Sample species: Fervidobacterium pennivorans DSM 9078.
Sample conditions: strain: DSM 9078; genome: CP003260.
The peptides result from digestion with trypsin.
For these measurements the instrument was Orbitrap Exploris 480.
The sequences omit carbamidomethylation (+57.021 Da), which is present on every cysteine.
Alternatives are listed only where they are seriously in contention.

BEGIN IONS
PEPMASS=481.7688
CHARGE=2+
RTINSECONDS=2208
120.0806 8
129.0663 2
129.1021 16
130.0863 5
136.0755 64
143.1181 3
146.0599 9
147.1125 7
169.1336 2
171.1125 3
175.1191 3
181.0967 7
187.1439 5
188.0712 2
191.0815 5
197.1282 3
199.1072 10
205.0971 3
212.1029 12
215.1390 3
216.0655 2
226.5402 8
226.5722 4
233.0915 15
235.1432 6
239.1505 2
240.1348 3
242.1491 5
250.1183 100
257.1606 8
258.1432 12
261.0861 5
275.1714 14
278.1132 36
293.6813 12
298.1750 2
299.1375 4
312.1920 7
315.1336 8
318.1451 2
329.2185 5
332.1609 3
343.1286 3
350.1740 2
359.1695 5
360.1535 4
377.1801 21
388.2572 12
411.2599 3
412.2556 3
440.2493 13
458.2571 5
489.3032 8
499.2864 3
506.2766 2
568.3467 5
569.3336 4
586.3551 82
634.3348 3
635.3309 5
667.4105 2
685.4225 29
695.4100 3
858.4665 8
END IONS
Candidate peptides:
  NYVPTLQK | 99%
Modifications: none; Calculated monoisotopic mass: 961.5233 Da; Mass error: -0.2 ppm; Explained intensity: 78%; Bond coverage: 6 of 7; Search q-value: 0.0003; From protein: Outer membrane protein/protective antigen OMA87 (Ferpe_1009, H9UC75); Location: 235-242; Taxon: Fervidobacterium pennivorans; Residues the ladder does not order: N1-Y2
Annotated peaks:
129.1021 → y1-H2O
130.0863 → y1-NH3
136.0755 → Y immonium
147.1125 → y1
169.1336 → internal-VP-CO
171.1125 → internal-PT-CO
181.0967 → internal-PT-H2O
187.1439 → internal-TL-CO
197.1282 → internal-VP
199.1072 → internal-PT
215.1390 → internal-TL
242.1491 → internal-LQ
250.1183 → a2
257.1606 → y2-H2O
258.1432 → y2-NH3
261.0861 → b2-NH3
275.1714 → y2
278.1132 → b2
293.6813 → y5 2+
298.1750 → internal-VPT
312.1920 → internal-PTL
359.1695 → b3-H2O
360.1535 → b3-NH3
377.1801 → b3
388.2572 → y3
411.2599 → internal-VPTL
440.2493 → internal-PTLQ
489.3032 → y4
568.3467 → y5-H2O
569.3336 → y5-NH3
586.3551 → y5
667.4105 → y6-H2O
685.4225 → y6